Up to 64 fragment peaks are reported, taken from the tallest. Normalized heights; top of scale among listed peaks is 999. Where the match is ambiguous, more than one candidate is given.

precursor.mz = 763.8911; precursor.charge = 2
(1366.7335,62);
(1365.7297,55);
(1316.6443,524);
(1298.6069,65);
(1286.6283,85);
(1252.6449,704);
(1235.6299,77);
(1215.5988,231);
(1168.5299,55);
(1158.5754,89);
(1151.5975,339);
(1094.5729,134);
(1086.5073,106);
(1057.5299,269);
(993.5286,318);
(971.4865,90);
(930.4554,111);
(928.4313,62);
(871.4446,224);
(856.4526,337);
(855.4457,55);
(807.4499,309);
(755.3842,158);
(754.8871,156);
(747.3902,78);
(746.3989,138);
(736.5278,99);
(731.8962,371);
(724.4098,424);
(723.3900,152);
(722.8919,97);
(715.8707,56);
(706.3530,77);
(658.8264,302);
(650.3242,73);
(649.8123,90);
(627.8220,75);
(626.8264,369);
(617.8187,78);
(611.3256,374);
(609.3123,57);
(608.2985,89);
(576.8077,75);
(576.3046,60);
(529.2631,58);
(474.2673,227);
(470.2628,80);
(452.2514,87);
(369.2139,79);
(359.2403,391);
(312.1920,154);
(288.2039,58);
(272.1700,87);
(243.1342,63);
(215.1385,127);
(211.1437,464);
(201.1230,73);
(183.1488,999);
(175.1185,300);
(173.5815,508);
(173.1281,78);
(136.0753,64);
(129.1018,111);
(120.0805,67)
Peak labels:
183.15  a2
1252.64  y11-CH4SO
1316.64  y11
211.14  b2
724.41  y6
359.24  y3
611.33  y5
731.90  p-CH4SO²⁺
626.83  y11-CH4SO²⁺
1151.60  y10-CH4SO
993.53  y8-CH4SO
807.45  y7-CH4SO
658.83  y11²⁺
175.12  y1
1057.53  y8
1215.60  y10
474.27  y4
871.44  y7
755.38  p-NH3²⁺
754.89  p-H2O²⁺
312.19  b3
1094.57  y9-CH4SO
215.14  internal IT
649.81  y11-H2O²⁺
608.30  y10²⁺
1158.58  y9
452.25  b5-H2O
470.26  b5
369.21  b4
706.35  y12-H2O²⁺
576.81  y10-CH4SO²⁺ M+1
1366.73  y12-CH4SO M+1
576.30  y10-CH4SO²⁺
288.20  y2
529.26  y8²⁺
1168.53  b10
1365.73  y12-CH4SO
Suggested sequence: PITGTWM(+15.99)LHDAIR
Confidence in the match: secure, 98%
Precursor mass error: -2.3 ppm
Share of listed intensity explained: 75%
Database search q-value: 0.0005
Precursor neutral mass: 1525.768 Da
Termini: one end was not made by the enzyme
Order not fixed by the main ion series: P1-I2

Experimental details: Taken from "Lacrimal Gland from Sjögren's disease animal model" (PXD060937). organism=Mus musculus. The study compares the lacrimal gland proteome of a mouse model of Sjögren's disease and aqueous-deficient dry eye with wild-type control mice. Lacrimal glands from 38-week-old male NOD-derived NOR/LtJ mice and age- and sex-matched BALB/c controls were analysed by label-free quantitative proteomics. Sample conditions: material: lacrimal gland; strain: BALB/c; health: healthy control; time: 38 weeks of age; extract: urea lysate, S-Trap tryptic digest. The protein sample was treated with trypsin for digestion. The instrument in this experiment was Orbitrap Fusion ETD; ions were fragmented by HCD.